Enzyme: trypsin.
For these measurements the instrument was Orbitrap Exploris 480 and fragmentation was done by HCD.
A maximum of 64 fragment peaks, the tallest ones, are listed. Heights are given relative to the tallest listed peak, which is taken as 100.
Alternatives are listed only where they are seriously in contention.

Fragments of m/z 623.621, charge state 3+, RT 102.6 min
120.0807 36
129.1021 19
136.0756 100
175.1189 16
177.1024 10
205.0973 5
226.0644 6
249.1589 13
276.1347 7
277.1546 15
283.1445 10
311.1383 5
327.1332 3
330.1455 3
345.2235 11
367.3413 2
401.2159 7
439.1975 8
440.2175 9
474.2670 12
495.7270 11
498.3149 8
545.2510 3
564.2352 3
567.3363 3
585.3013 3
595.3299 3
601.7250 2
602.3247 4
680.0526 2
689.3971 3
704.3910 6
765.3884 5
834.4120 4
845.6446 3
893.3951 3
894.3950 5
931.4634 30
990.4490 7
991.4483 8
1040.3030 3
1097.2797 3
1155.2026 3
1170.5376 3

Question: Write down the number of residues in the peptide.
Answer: It has 14 residues.

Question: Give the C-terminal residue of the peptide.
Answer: R (arginine).

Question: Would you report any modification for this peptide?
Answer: No reportable modification.

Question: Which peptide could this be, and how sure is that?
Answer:
1) LYYFWDTDYQEGLR, very high, 99%

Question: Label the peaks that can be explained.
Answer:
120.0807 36 immonium F
129.1021 19 ?
136.0756 100 immonium Y
175.1189 16 y1
177.1024 10 ?
205.0973 5 ?
226.0644 6 ?
249.1589 13 a2
276.1347 7 ?
277.1546 15 b2
283.1445 10 internal YF-CO
311.1383 5 internal YF
327.1332 3 internal YY
330.1455 3 ?
345.2235 11 y3
367.3413 2 ?
401.2159 7 ?
439.1975 8 ?
440.2175 9 b3
474.2670 12 y4
495.7270 11 ?
498.3149 8 ?
545.2510 3 ?
564.2352 3 ?
567.3363 3 ?
585.3013 3 y5-NH3
595.3299 3 ?
601.7250 2 ?
602.3247 4 y5
680.0526 2 ?
689.3971 3 ?
704.3910 6 ?
765.3884 5 y6
834.4120 4 ?
845.6446 3 ?
893.3951 3 ?
894.3950 5 ?
931.4634 30 ?
990.4490 7 ?
991.4483 8 ?
1040.3030 3 ?
1097.2797 3 ?
1155.2026 3 ?
1170.5376 3 ?